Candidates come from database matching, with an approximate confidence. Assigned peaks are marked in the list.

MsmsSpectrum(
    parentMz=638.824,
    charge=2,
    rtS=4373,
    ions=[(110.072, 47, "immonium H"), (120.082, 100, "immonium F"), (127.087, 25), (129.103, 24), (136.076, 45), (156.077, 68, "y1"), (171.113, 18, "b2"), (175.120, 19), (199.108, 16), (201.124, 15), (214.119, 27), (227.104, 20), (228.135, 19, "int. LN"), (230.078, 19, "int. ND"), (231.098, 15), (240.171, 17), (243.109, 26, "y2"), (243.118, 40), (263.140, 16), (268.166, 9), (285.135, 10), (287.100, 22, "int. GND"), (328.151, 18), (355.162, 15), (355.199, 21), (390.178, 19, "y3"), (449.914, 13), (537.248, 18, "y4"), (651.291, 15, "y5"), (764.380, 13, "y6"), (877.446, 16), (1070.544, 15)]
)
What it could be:
#1 IGNDLLNFFSH (secure, 99%)
Modifications: none; Molecular formula: C59H85N15O17; Intensity explained: 49%; Bond coverage: 7 of 10; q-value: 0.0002; From protein: Apolipoprotein A-II (APOA2, P83704); Location: 56-66; Protein's organism: Equus caballus

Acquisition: The material is from Equus caballus. Sample details: material: synovial fluid; extract: ProteoMiner depleted. The sample was digested using trypsin. Note that the instrument was Q Exactive.